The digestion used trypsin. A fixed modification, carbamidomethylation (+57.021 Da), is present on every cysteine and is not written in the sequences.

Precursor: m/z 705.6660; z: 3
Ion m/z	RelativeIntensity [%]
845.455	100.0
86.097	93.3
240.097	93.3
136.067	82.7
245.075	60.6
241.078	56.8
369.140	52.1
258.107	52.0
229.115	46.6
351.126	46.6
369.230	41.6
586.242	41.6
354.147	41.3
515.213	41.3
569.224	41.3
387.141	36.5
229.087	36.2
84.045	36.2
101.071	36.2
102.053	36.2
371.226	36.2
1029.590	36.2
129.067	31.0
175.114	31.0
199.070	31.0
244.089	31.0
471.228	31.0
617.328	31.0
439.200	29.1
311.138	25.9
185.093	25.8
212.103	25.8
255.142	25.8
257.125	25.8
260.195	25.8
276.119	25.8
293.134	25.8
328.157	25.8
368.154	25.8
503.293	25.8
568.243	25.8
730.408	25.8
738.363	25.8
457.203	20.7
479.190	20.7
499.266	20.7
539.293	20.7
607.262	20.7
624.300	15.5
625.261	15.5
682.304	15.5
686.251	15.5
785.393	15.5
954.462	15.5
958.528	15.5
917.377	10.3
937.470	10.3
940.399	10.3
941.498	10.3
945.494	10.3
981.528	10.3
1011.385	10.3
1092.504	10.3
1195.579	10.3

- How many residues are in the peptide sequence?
  Residue count: 19.

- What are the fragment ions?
  845.455: y(7); 86.097: immonium L/I; 241.078: b(2)-H2O; 369.140: b(3)-H2O; 586.242: b(5); 515.213: b(4); 569.224: b(5)-NH3; 387.141: b(3); 84.045: immonium E-H2O; 101.071: immonium Q; 102.053: a(1); 371.226: y(3)-H2O; 1029.590: y(9); 471.228: internal-LNNE; 617.328: y(5); 257.125: internal-AQG; 260.195: y(2); 503.293: y(4); 568.243: b(5)-H2O; 730.408: y(6); 457.203: internal-EQQA; 958.528: y(8); 940.399: b(9)-NH3; 941.498: y(8)-NH3

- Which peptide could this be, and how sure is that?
  (ac)-SEQQAQGADEAIDLNNELK
How sure: confident, 98%
Other contenders: n/a

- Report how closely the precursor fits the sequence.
  Against the calculated m/z of 705.6661, the error is -0.1 ppm.